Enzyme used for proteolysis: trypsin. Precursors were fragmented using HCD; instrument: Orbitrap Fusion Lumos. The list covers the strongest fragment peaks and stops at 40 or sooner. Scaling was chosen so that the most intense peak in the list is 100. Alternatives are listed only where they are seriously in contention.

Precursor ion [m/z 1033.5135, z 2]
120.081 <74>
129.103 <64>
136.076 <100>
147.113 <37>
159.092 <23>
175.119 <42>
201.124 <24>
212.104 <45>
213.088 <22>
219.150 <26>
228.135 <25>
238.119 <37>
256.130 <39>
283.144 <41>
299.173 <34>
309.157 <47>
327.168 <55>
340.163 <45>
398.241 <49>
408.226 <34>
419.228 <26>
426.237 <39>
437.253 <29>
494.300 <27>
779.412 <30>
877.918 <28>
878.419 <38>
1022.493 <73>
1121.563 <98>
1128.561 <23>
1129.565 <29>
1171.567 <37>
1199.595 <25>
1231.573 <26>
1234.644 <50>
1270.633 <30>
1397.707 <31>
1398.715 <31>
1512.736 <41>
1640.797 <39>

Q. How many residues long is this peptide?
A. Its length is 18 residues.

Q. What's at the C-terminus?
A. Arginine, i.e. R.

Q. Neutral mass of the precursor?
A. Neutral mass: 2065.012 Da; formula: (m/z − 1.00728) × 2.

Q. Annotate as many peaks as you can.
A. 136.076 = Y immonium, 175.119 = y1, 228.135 = a3, 238.119 = b3-H2O, 256.130 = b3, 299.173 = a4, 309.157 = b4-H2O, 327.168 = b4, 398.241 = a5, 408.226 = b5-H2O, 426.237 = b5, 437.253 = y3, 779.412 = y6, 1022.493 = y8, 1121.563 = y9, 1234.644 = y10, 1397.707 = y11, 1398.715 = y11+i, 1512.736 = y12, 1640.797 = y13

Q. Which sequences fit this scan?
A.
1. GPTAVQDYIVNEVQDVYR, confident, 99%

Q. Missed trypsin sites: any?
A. No.